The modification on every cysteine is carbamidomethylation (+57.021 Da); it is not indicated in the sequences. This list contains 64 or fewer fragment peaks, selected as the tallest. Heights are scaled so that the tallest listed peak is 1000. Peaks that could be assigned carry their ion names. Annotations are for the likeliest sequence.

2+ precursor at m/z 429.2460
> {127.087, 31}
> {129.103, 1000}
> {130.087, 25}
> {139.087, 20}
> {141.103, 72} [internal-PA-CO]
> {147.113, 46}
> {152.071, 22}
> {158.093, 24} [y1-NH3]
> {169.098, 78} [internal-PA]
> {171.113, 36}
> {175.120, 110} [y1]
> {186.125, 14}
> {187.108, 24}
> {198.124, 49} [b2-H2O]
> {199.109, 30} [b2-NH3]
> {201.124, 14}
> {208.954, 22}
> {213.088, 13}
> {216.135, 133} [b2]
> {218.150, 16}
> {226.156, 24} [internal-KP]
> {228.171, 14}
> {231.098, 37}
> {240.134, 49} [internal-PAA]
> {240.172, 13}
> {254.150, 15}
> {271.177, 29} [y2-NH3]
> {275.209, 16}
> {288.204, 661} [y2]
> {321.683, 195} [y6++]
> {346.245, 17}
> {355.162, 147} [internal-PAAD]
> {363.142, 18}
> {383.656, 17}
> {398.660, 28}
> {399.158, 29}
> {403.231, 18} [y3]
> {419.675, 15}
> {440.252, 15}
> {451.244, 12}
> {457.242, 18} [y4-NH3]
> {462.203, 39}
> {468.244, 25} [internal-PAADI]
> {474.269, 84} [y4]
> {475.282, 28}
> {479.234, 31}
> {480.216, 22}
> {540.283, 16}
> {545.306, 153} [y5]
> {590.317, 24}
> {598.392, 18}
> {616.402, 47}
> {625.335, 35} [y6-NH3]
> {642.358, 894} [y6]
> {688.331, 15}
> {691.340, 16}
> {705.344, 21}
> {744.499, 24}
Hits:
  SKPAADIR (confident, 99%)
Modified residues: none
Monoisotopic mass: 856.4767 Da
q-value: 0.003
Protein match: Cell adhesion molecule 2 (CADM2, Q8N3J6)
Location: 151-158
Protein's organism: Homo sapiens
Cleavage: one end was not made by the enzyme

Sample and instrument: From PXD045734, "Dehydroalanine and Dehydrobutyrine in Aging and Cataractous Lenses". Source species: Homo sapiens. Conditions of this sample: material: lens fiber cells; extract: urea-insoluble fraction. The digesting enzyme was trypsin. Acquired on Q Exactive with HCD.